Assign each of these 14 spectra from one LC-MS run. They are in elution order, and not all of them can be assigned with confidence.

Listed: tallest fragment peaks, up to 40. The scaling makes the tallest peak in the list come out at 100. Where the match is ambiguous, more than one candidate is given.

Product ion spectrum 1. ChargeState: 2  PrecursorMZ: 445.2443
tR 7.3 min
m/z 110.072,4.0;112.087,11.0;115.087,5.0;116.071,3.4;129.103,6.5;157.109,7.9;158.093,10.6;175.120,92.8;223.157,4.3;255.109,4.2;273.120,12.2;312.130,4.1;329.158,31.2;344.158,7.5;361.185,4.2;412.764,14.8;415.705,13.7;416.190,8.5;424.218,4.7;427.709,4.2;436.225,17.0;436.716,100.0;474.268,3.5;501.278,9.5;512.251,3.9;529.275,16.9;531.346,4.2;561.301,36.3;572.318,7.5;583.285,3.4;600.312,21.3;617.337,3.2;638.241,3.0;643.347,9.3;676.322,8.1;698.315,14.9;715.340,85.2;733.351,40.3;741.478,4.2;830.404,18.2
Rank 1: unknown
Some peaks fit a peptide that may have been co-isolated: RGDSIADR (2+), giving y1 175.12, b3 329.16, y3 361.19, b4 416.19, y4 474.27, b5 529.28, y5 561.30, b6 600.31, y6 676.32, b7 715.34, y7 733.35

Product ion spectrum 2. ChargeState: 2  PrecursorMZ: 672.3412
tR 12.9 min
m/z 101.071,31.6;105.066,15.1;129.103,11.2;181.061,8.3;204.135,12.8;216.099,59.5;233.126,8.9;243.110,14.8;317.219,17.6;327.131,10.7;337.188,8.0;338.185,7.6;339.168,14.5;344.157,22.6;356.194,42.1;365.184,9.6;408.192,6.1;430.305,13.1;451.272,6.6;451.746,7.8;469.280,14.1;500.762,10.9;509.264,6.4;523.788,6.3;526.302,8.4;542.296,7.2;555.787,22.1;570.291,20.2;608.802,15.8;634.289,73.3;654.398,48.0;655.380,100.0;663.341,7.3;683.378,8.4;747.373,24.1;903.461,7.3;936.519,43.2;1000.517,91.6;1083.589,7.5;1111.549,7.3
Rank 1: SQQPGVLPENM[+15.9949]K (fairly confident, 90%)
Mods: oxidation on M11
Identified fragments:
mz,ion
101.07,Q immonium
129.10,y1-18
216.10,b2
327.13,b3-17
344.16,b3
365.18,y6-18^2
408.19,y3
500.76,y9^2
555.79,y10-18^2
570.29,y5-64
634.29,y5
683.38,y6-64
747.37,y6
903.46,y8
936.52,y9-64
1000.52,y9
1111.55,y10-17

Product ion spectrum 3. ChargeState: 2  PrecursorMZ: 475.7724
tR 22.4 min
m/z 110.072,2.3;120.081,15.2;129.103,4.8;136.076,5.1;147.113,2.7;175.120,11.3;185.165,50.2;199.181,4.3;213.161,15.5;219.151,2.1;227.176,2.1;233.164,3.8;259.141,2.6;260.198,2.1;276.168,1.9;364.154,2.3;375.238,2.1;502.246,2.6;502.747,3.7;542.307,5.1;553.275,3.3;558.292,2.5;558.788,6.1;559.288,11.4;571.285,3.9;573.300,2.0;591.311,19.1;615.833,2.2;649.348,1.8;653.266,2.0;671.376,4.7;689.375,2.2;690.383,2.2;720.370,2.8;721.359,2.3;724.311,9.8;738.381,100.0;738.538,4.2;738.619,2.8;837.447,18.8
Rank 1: IVFDTVTR (fairly confident, 95%)
Mods: none | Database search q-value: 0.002 | Protein match: CBS domain-containing protein (MMP0052, Q6M165) | Position in protein: 101-108
Identified fragments:
mz,ion
120.08,F immonium
175.12,y1
185.17,a2
213.16,b2
259.14,y2-17
276.17,y2
364.15,internal FDT
375.24,y3
558.29,b5-18
573.30,y5-18
591.31,y5
720.37,y6-18
721.36,y6-17
738.38,y6
837.45,y7

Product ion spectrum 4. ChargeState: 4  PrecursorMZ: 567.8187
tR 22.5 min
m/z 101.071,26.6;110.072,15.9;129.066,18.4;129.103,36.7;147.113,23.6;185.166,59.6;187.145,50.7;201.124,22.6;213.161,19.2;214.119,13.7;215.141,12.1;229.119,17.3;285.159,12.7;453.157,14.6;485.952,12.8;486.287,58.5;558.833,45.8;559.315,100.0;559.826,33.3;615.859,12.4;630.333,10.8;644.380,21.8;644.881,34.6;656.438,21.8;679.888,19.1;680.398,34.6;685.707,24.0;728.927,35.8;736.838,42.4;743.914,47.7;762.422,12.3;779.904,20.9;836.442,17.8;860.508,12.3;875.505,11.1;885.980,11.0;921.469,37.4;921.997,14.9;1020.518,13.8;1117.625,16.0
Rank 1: not identified

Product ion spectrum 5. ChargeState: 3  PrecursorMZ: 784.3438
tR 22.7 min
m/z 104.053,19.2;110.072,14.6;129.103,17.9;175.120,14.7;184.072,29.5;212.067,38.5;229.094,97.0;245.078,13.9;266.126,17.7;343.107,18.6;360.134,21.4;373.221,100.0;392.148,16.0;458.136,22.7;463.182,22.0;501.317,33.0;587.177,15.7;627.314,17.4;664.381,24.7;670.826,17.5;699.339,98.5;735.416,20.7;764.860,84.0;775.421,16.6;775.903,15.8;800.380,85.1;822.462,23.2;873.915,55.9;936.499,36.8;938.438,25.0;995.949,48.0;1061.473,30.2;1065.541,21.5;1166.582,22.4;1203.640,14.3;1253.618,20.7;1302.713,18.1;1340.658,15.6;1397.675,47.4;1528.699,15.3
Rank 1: no peptide assigned

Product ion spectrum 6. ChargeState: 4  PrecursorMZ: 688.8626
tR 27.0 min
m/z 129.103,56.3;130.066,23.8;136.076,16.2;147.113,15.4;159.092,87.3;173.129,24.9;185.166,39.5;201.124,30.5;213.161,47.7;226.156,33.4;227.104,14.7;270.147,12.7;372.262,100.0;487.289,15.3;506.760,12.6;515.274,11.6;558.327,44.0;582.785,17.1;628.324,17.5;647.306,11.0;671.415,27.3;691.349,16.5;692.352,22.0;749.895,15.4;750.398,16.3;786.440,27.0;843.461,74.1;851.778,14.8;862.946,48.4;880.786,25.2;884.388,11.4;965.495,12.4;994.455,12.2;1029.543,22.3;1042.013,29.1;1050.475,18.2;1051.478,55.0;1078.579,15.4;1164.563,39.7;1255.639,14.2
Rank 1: no reliable match

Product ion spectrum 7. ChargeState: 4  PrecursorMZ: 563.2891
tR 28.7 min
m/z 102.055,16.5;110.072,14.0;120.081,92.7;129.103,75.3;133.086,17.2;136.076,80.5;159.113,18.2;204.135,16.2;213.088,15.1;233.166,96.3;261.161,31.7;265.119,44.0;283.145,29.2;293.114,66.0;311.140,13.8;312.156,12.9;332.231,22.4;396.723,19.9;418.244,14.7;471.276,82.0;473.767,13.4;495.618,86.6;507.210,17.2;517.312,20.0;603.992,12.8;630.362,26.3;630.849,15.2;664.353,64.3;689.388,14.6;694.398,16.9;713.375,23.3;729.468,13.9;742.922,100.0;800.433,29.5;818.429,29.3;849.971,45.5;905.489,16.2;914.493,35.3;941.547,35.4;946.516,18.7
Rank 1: none found

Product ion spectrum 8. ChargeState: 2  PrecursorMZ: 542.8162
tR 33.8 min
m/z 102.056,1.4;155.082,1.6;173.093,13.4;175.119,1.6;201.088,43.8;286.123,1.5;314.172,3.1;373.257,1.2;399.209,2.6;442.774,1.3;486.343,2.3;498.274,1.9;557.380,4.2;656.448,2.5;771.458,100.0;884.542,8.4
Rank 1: no reliable match

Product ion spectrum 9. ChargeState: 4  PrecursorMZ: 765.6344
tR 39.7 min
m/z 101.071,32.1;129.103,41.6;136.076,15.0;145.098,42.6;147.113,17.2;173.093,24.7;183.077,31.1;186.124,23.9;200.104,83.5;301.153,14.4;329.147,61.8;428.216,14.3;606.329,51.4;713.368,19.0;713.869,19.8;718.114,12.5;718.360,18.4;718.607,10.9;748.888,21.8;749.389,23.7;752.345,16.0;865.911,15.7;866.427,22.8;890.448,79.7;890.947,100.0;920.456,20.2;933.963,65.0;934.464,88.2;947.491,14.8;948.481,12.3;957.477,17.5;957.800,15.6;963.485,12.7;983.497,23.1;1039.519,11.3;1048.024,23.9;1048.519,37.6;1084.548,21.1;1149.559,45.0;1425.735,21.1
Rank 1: unidentified

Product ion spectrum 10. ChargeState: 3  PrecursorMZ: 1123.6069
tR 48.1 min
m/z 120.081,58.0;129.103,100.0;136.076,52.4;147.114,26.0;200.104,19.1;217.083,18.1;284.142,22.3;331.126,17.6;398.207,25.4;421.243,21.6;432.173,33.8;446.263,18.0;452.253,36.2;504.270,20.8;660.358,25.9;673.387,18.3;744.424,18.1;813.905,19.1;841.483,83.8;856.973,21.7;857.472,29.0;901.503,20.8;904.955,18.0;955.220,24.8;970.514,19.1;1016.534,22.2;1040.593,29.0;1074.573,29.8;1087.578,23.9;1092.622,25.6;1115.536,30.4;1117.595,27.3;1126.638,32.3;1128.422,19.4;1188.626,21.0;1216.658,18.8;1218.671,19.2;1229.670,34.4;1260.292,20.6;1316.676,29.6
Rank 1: unassigned

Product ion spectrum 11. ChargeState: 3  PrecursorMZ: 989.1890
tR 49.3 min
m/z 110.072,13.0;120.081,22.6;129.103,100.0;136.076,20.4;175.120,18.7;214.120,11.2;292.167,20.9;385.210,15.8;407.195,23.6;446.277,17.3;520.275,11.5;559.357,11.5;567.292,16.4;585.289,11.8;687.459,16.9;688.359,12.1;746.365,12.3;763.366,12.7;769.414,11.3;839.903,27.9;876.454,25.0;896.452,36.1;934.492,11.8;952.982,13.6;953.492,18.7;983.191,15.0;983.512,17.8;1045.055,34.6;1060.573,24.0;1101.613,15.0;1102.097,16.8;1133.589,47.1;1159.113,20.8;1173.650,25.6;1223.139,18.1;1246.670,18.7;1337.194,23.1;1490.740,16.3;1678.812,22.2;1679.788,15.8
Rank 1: none found
Some peaks fit a peptide that may have been co-isolated: YKDLQDIIAILGMDELSDEDKLTVAR (3+), giving y1 175.12, b2 292.17, b3 407.20, b4 520.28, y5 559.36, b6 763.37, b9 1060.57, b10 1173.65, y11 1246.67, y13 1490.74

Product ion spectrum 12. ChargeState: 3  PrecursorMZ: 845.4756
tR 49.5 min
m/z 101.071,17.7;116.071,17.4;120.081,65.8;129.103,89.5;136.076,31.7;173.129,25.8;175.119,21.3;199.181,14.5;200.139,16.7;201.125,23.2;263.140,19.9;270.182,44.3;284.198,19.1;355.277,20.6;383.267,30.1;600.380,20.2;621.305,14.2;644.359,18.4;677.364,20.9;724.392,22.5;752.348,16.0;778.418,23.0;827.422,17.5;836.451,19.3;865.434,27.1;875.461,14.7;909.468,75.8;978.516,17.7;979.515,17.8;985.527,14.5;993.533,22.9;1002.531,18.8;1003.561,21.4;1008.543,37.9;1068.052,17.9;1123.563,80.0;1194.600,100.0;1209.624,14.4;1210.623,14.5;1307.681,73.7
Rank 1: not identified
Some peaks fit a peptide that may have been co-isolated: VGLILADVGQAMFLSR (2+), giving y1 175.12, b3 270.18, b4 383.27, y10 1123.56, y11 1194.60, y12 1307.68

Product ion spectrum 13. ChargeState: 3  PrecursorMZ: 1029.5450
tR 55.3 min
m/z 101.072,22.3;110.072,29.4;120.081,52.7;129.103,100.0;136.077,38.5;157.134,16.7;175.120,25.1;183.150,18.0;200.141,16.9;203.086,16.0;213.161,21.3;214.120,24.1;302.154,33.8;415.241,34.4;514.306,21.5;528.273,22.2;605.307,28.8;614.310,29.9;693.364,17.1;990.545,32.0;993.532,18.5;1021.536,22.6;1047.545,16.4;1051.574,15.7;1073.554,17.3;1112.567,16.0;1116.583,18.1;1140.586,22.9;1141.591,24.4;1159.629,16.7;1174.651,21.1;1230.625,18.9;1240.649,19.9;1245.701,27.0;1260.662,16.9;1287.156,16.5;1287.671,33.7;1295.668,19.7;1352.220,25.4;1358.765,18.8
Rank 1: unassigned

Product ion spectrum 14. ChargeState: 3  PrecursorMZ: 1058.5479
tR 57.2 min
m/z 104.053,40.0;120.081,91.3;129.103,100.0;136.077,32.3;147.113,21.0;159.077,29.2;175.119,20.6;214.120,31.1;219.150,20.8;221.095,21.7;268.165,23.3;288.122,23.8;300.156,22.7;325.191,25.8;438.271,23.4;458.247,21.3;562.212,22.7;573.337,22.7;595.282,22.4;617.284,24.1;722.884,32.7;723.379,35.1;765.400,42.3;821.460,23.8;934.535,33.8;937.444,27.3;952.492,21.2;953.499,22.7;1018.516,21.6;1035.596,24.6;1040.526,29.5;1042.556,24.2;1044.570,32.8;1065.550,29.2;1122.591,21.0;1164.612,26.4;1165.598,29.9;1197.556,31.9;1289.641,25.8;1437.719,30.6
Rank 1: no confident match

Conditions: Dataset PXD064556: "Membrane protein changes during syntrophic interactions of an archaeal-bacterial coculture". The study covers Nitratidesulfovibrio vulgaris str. Hildenborough and Methanococcus maripaludis S2. Sample conditions: material: whole cells; medium: CCMA medium, anaerobic, 37 °C; time: stationary phase. The peptides come from proteins digested with trypsin. Instrument: Orbitrap Exploris 480; fragmentation: HCD.